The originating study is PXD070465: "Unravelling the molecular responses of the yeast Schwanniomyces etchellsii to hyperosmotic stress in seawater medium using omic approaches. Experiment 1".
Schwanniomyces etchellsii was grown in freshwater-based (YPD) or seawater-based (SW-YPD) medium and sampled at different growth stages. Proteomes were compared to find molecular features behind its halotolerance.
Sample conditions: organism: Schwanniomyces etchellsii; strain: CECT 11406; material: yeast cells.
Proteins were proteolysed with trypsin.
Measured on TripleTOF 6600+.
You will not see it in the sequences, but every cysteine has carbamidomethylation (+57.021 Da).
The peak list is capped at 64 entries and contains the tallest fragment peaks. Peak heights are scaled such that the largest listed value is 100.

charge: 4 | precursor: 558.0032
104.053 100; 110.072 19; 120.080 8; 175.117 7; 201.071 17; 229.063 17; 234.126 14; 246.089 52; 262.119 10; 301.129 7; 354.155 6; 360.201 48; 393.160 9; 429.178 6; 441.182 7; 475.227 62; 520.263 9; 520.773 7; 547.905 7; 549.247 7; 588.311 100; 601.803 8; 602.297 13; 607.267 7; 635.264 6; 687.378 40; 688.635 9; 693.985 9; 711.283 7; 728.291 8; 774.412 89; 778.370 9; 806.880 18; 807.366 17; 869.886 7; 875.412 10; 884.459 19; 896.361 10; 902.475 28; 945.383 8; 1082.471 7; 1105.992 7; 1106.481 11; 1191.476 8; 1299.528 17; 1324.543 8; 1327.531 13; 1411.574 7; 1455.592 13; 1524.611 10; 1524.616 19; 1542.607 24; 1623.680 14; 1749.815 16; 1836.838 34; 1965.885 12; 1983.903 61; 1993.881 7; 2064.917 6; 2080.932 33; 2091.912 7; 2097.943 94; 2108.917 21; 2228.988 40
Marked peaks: 175.12 [y1 +R], 360.20 [y3 +NA], 475.23 [y4 +D], 588.31 [y5 +I], 687.38 [y6 +V], 774.41 [y7 +S], 902.48 [y8 +Q], 520.26 [y9^2 +H], 601.80 [y10^2 +Y], 778.37 [y13^2 +SHE], 806.88 [y14^2 +G], 1749.82 [y15 +H], 875.41 [y15^2], 1836.84 [y16 +S], 1983.90 [y17 +F], 2097.94 [y18 +N], 246.09 [b2 +MN], 393.16 [b3 +F], 1327.53 [b11], 1455.59 [b12 +Q], 728.29 [b12^2], 1542.61 [b13 +S], 547.91 [b14^3 +V], 884.46 [y8-H2O], 1965.89 [y17-H2O], 2080.93 [y18-NH3], 229.06 [b2-NH3], 1524.61 [b13-H2O], 1623.68 [b14-H2O], 1299.53 [a11], 2228.99 [precursor], 234.13 [int. NF-CO], 262.12 [int. NF], 301.13 [int. YH], 104.05 [Imm-M], 110.07 [Imm-H], 120.08 [Imm-F]
Possible identities:
  MNFSHGSHEYHQSVIDNAR	99%
Mods: none
Chemical formula: C94H137N31O31S
Calculated monoisotopic mass: 2227.9817 Da
Share of listed intensity explained: 81%
Cleavages seen: 15 of 18
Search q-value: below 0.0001